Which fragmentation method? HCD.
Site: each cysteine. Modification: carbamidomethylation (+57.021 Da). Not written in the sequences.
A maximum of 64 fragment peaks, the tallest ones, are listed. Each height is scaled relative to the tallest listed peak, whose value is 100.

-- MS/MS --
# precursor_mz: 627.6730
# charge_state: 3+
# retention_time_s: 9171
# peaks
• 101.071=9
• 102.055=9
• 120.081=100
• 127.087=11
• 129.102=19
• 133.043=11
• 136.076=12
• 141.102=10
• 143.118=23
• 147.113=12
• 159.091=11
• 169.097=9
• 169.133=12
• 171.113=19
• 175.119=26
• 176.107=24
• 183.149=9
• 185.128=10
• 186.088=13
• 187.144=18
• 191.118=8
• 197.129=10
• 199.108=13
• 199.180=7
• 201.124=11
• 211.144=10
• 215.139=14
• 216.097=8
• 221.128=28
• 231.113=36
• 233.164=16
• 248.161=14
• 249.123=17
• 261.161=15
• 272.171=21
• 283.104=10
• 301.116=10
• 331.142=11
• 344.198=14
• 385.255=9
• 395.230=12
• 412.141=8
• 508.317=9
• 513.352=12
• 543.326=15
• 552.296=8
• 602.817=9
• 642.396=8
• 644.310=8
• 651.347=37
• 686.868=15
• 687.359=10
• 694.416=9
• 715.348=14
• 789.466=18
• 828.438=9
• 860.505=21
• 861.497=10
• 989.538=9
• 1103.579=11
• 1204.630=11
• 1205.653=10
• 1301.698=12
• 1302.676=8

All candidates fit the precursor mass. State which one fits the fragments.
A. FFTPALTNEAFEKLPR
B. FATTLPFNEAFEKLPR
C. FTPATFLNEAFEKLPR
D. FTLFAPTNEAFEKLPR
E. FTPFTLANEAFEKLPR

D, that is, FTLFAPTNEAFEKLPR. b and y ions matched to peaks: 13 for A, 11 for B, 12 for C, 17 for D and 12 for E.

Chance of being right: 0.99
Annotated peaks: y1 +R 175.119, y2 +P 272.171, y3 +L 385.255, y4 +K 513.352, y5 +E 642.396, y6 +F 789.466, y6 2+ 395.230, y7 +A 860.505, y8 +E 989.538, y9 +N 1103.579, y9 2+ 552.296, y10 +T 1204.630, y10 2+ 602.817, y11 +P 1301.698, y11 2+ 651.347, y12 2+ +A 686.868, b2 +FT 249.123, b2-H2O 231.113, b3-H2O 344.198, a2 221.128, int. AP-CO 141.102, int. AP 169.097, int. PT-CO 171.113, int. LP-CO 183.149, int. TL-CO 187.144, int. TL-H2O 197.129, int. PT 199.108, int. LP 211.144, int. TL 215.139, int. TN 216.097, int. LF-CO 233.164, int. LF 261.161, Imm-E 102.055, Imm-F 120.081